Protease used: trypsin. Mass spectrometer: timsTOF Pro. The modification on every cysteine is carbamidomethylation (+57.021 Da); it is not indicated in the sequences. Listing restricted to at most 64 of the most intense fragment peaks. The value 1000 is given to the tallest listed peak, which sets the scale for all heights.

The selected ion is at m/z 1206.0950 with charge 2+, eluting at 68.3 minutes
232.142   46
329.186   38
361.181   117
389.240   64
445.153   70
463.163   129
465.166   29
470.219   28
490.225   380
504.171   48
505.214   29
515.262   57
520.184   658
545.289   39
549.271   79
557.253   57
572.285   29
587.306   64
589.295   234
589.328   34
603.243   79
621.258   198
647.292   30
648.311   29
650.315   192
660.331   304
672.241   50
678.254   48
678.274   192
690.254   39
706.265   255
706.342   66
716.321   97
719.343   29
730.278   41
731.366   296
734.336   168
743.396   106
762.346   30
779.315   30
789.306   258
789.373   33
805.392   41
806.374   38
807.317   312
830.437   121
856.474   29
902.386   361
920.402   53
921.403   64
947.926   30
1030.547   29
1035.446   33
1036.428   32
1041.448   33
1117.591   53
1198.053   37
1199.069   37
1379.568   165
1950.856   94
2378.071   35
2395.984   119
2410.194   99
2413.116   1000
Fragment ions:
y2 +GR	232.142
y3 +E	361.181
y4 +E	490.225
y5 +V	589.295
y6 +A	660.331
y7 +A	731.366
y8 +V	830.437
b8	789.373
ID: SASEMVLADDNFSTIVAAVEEGR [good]
Mods: none | Theoretical neutral mass: 2410.1322 Da | Precursor mass error: +17.9 ppm | Order taken from the database: S1-A8, D9-I15, G22-R23